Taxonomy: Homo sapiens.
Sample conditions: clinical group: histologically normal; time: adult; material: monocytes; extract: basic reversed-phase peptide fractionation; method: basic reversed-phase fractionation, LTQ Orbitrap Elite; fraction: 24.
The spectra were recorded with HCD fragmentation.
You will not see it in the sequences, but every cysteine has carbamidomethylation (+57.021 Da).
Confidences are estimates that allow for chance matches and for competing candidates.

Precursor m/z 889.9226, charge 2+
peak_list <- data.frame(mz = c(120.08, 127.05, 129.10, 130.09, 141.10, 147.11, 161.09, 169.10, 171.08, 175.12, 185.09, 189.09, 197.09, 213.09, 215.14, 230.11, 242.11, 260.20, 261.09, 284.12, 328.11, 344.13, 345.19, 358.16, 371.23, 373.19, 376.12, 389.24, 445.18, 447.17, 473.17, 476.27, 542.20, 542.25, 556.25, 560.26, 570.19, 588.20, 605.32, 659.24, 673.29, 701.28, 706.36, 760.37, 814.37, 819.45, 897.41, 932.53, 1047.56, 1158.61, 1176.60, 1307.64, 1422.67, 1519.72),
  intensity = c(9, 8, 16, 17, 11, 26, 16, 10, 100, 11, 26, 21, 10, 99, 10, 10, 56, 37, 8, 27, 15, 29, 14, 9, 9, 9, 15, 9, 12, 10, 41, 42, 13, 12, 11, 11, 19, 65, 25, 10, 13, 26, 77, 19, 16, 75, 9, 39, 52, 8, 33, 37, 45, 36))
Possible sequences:
1. TSAPDMEDILTESEIK [0.99]
Modified residues: none | Elemental formula: C74H123N17O31S | Source protein: Translin-associated protein X (TSNAX, Q99598) | Position in protein: 78-93 | Observed mass: 1777.831 Da | Residues whose order the peaks leave open: T1-S2
Assignments:
y1-H2O 129.10
y1-NH3 130.09
internal-AP-CO 141.10
y1 147.11
a2 161.09
internal-AP 169.10
b2-H2O 171.08
internal-PD-CO 185.09
b2 189.09
internal-PD 213.09
internal-LT 215.14
b3-H2O 242.11
y2 260.20
internal-ME 261.09
internal-APD 284.12
internal-PDM 344.13
internal-EDI 358.16
y3-H2O 371.23
internal-DME 376.12
y3 389.24
internal-TESE 447.17
internal-PDME 473.17
y4 476.27
internal-PDMED 588.20
y5 605.32
internal-PDMEDI 701.28
y6 706.36
y13^2 760.37
y7 819.45
y8 932.53
y9 1047.56
y10 1176.60
y11 1307.64
y12 1422.67
y13 1519.72